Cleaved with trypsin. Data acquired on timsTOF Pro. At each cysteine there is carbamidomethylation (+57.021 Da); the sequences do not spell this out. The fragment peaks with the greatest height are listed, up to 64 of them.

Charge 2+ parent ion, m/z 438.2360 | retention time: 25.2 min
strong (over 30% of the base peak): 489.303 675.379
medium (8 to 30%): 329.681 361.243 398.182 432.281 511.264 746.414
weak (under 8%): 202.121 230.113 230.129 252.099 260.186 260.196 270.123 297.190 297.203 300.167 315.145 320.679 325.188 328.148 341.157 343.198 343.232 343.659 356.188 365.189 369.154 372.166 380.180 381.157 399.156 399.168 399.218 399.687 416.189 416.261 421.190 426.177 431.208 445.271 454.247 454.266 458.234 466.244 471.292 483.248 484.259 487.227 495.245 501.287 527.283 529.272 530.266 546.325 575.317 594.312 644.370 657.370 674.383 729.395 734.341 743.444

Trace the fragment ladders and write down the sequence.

Converting the precursor at m/z 438.2360 (2+) to neutral mass gives 874.457 Da.

The y series goes from the C-terminus, and its starting value is water plus a proton (19.018):
y2 260.196: +241.178 = a gap, perhaps K + L/I
y3 361.243: +101.047 = T
y4 432.281: +71.038 = A
y5 489.303: +57.022 = G
y6 675.379: +186.076 = W
y7 746.414: +71.035 = A
What remains between the final y ion and the whole peptide (MH+)? 129.05 = E

The steps fix EAWGAT<241.178>, where a mass stands for residues that they leave open.

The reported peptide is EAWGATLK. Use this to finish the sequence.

The gap of 241.178 is LK, calculated 241.179.
Peptide mass: 874.455 Da (calculated).

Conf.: 99%
Peak assignments:
int GAT 230.11
y2 260.20
int AWG 315.15
y6-NH3 2+ 329.68
int GATL 343.20
y3-H2O 343.23
y3 361.24
b3-H2O 369.15
int WGAT 416.19
b4-H2O 426.18
y4 432.28
y5-H2O 471.29
y5 489.30
y6-H2O 657.37
y6 675.38
y7-NH3 729.40
y7 746.41